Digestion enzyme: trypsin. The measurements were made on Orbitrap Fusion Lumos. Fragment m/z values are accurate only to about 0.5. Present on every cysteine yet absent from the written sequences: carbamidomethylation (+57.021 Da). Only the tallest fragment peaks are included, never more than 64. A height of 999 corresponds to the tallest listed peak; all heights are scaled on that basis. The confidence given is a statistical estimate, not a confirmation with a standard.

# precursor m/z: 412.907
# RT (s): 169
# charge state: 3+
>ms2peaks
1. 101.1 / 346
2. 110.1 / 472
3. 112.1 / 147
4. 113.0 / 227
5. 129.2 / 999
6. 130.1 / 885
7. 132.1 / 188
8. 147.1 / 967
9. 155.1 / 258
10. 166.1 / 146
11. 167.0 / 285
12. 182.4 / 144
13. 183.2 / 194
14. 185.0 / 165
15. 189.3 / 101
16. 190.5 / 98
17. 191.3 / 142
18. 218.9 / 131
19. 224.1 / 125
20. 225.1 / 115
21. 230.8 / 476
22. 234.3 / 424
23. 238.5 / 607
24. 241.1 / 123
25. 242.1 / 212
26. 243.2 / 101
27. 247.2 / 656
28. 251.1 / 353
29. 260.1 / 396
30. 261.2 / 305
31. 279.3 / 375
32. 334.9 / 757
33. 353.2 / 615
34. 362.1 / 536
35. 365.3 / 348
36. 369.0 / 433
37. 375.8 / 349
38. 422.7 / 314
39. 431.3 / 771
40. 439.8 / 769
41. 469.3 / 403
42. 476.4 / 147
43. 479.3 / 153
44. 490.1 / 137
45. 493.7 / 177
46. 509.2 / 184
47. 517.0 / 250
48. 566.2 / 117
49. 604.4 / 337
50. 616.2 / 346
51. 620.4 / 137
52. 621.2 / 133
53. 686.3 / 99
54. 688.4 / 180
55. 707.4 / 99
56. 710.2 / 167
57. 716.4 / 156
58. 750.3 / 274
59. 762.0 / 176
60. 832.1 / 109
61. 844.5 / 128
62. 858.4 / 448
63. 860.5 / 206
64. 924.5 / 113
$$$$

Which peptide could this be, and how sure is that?
KLHNQEQVIK
Assignment confidence: almost certain, 99%

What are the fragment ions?
147.1 → y1
260.1 → y2
616.2 → y5
858.4 → y7
242.1 → b2
247.2 → b4^2
750.3 → b6
375.8 → b6^2
251.1 → b6^3
439.8 → b7^2
129.2 → y1-18
469.3 → y4-18
224.1 → b2-18
101.1 → a1
110.1 → imm(H)

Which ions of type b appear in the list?
b2, b4, b6 and b7.

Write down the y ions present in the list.
y1, y2, y5 and y7.

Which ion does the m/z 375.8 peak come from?
m/z: 375.8 | Ion: b6^2 | Description: the first 6 residues (KLHNQE), charge 2+

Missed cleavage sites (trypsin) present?
Yes; the enzyme missed 1, after K1.